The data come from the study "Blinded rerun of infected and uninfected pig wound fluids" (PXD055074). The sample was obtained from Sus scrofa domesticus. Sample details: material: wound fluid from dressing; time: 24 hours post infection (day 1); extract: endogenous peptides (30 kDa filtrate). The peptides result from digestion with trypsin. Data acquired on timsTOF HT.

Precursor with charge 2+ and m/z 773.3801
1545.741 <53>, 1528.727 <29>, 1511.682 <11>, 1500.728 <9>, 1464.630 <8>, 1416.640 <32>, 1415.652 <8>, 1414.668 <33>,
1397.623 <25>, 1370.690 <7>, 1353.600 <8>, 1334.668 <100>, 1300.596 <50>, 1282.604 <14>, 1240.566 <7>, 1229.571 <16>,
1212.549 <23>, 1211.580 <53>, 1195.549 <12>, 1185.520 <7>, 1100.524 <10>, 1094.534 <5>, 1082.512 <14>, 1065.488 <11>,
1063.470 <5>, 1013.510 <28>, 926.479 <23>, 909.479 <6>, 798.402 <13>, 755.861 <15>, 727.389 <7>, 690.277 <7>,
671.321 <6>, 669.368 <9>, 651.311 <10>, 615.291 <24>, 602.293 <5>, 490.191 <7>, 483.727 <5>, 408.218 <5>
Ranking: {"AVDRLNEQSSEANL": "firm"}
Calculated mass: 1544.7431 Da
Intensity explained: 54%
Backbone bonds with an ion: 8 of 13
Neutral mass: 1544.746 Da
Residues whose order the peaks leave open: A1-N6
Identified fragments:
1545.741 <53> p, 1528.727 <29> ?, 1511.682 <11> ?, 1500.728 <9> ?, 1464.630 <8> ?, 1416.640 <32> ?, 1415.652 <8> ?, 1414.668 <33> b13,
1397.623 <25> b13-17, 1370.690 <7> ?, 1353.600 <8> ?, 1334.668 <100> ?, 1300.596 <50> b12, 1282.604 <14> b12-18, 1240.566 <7> ?, 1229.571 <16> b11,
1212.549 <23> b11-17, 1211.580 <53> b11-18, 1195.549 <12> ?, 1185.520 <7> ?, 1100.524 <10> b10, 1094.534 <5> ?, 1082.512 <14> b10-18, 1065.488 <11> ?,
1063.470 <5> ?, 1013.510 <28> b9, 926.479 <23> b8, 909.479 <6> ?, 798.402 <13> b7, 755.861 <15> ?, 727.389 <7> ?, 690.277 <7> ?,
671.321 <6> ?, 669.368 <9> b6, 651.311 <10> ?, 615.291 <24> b11^2+, 602.293 <5> ?, 490.191 <7> ?, 483.727 <5> ?, 408.218 <5> ?